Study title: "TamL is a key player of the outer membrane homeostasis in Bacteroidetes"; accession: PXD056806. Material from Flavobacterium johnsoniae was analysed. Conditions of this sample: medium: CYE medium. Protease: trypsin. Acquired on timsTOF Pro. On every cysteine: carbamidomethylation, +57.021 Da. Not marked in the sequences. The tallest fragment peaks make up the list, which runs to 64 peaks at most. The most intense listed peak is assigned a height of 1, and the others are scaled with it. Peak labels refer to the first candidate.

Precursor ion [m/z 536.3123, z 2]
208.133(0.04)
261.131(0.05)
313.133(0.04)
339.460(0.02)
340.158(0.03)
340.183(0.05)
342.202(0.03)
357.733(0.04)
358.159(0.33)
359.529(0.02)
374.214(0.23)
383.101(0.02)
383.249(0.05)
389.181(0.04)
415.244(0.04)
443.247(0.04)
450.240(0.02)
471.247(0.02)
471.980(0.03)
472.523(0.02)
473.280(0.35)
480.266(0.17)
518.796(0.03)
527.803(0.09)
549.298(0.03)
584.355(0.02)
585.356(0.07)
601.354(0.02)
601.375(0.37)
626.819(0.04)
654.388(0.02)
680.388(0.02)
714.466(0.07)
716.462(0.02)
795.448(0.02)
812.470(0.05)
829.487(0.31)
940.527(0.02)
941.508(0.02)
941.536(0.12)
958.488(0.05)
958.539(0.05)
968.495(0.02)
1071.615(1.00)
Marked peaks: y6++ = 357.73 | b3+ = 358.16 | y3+ = 374.21 | y7++ = 415.24 | a4+ = 443.25 | b4+ = 471.25 | y4+ = 473.28 | precursor-NH3++ = 527.80 | y5-NH3+ = 584.36 | y5+ = 601.38 | b6-H2O+ = 680.39 | y6+ = 714.47 | y7-NH3+ = 812.47 | y7+ = 829.49 | y8-H2O+ = 940.53 | y8-NH3+ = 941.51 | y8+ = 958.54 | precursor+ = 1071.62
Candidate sequences:
* LEDLKVQAR, high
Elemental formula: C46H82N14O15; Intensity explained: 75%; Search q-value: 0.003; Measured neutral mass: 1070.610 Da; Peptide ends: one end was not made by the enzyme; Order not fixed by the main ion series: Q7-R9